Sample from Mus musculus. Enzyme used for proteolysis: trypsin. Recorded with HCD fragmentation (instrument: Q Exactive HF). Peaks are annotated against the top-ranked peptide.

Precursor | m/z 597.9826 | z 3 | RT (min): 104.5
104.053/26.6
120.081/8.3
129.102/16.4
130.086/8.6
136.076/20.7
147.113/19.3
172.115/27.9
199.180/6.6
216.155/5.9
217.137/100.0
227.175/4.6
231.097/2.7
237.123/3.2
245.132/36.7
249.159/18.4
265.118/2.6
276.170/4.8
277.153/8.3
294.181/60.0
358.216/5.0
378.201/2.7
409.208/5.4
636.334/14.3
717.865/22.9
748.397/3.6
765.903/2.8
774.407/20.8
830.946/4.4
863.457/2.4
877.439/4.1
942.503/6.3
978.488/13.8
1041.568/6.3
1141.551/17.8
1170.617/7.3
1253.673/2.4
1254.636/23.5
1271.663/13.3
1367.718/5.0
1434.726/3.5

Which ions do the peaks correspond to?
147.113 = y1 +K; 294.181 = y2 +F; 409.208 = y3 +D; 942.503 = y7; 1041.568 = y8 +V; 1170.617 = y9 +E; 1271.663 = y10 +T; 636.334 = y10^2+; 1434.726 = y11 +Y; 717.865 = y11^2+; 774.407 = y12^2+ +L; 830.946 = y13^2+ +L; 245.132 = b2 +ML; 358.216 = b3 +L; 129.102 = y1-H2O; 130.086 = y1-NH3; 276.170 = y2-H2O; 277.153 = y2-NH3; 1254.636 = y10-NH3; 217.137 = a2; 199.180 = int LL-CO; 227.175 = int LL; 231.097 = int TE; 237.123 = int YT-CO; 265.118 = int YT; 378.201 = int LYT; 104.053 = imm. M; 120.081 = imm. F; 136.076 = imm. Y

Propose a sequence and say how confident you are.
MLLYTEVTRYLDFK - 0.99

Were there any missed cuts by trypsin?
Yes: after R9 (1 in all).

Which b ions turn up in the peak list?
b2 and b3.